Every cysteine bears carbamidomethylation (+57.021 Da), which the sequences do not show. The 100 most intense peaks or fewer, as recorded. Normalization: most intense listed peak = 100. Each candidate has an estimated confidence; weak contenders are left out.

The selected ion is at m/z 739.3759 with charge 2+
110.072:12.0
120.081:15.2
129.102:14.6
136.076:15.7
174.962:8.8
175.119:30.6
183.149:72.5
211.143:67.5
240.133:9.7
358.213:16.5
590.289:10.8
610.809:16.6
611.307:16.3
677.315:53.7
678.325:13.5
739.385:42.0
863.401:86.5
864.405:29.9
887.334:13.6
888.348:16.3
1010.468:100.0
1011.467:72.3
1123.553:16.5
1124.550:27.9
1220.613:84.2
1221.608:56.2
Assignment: GSIPLFWSQEASR
How sure: high
Competing matches: none found
Mods: none
Chemical formula: C67H100N18O20
Residues the ladder does not order: G1-I3, Q9-S12
Peaks accounted for: 120.081 imm. F, 175.119 y1, 183.149 internal-IP-28, 211.143 internal-IP, 240.133 b3-18, 358.213 internal-PLF, 590.289 y5, 610.809 y10(2+), 611.307 y10(2+)+i, 677.315 y6, 863.401 y7, 864.405 y7+i, 1010.468 y8, 1011.467 y8+i, 1123.553 y9, 1220.613 y10, 1221.608 y10+i

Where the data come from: Enzyme used for proteolysis: trypsin. The instrument used was Q Exactive.